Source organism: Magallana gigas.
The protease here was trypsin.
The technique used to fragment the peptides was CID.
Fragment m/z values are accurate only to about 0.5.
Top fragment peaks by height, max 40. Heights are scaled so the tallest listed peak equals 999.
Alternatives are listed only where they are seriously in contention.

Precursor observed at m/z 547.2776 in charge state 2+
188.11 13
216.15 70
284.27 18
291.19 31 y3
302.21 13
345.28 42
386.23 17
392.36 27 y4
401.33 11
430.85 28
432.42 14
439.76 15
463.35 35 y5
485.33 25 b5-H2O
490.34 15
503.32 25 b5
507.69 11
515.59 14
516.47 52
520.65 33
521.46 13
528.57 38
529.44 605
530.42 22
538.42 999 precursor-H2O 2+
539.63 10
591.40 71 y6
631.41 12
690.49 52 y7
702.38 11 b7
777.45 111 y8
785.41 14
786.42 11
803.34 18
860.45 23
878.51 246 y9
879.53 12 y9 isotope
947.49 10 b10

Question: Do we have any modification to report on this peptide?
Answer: Negative.

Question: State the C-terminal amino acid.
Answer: Lysine (K).

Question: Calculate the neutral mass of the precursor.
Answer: 1092.541 Da; that is (m/z − 1.00728) times 2.

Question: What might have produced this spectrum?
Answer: NTTSVQATGSK - near certain, 99%

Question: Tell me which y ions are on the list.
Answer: y3, y4, y5, y6, y7, y8 and y9.

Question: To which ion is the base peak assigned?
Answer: The peak at m/z 538.42 is the ion precursor-H2O 2+, which here means the whole peptide after loss of water.